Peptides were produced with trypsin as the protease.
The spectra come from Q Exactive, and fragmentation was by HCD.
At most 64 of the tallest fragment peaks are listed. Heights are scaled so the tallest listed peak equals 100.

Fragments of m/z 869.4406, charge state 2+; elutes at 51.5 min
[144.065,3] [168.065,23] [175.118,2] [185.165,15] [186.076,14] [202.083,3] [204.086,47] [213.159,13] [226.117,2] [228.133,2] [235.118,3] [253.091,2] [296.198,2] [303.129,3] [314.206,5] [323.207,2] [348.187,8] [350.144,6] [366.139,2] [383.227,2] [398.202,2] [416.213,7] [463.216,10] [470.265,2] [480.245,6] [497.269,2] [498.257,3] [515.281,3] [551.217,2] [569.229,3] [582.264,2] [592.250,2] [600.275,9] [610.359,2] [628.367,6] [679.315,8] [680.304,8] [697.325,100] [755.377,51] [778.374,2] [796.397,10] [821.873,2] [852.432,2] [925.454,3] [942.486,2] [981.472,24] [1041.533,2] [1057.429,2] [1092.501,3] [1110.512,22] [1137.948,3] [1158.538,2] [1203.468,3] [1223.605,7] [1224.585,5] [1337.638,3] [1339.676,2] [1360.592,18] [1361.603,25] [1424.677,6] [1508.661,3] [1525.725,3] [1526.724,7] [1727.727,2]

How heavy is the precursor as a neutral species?
By the relation M = (m/z − 1.00728) × 2, M is 1736.867 Da.

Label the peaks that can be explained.
- y3, 348.187
- y4, 463.216
- y5, 600.275
- y6, 697.325
- y7, 796.397
- y9, 981.472
- y10, 1110.512
- y11, 1223.605
- y12, 1337.638
- y13, 1424.677
- y14, 1525.725
- b2, 213.159
- b3, 314.206
- b5, 515.281
- b6, 628.367
- b9, 942.486
- y5-H2O, 582.264
- y6-H2O, 679.315
- y6-NH3, 680.304
- y7-H2O, 778.374
- y10-H2O, 1092.501
- b3-H2O, 296.198
- b4-H2O, 383.227
- b5-H2O, 497.269
- b5-NH3, 498.257
- b6-H2O, 610.359
- b9-NH3, 925.454
- a2, 185.165
- SN internal, 202.083
- NL internal, 228.133
- PH internal, 235.118
- HD internal, 253.091
- TSN internal, 303.129
- PHD internal, 350.144
- LTSN internal, 416.213
- PHDSN internal, 551.217

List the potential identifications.
VLTSNLEGQVPHDSNK - 0.99

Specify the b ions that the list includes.
b2, b3, b5, b6 and b9.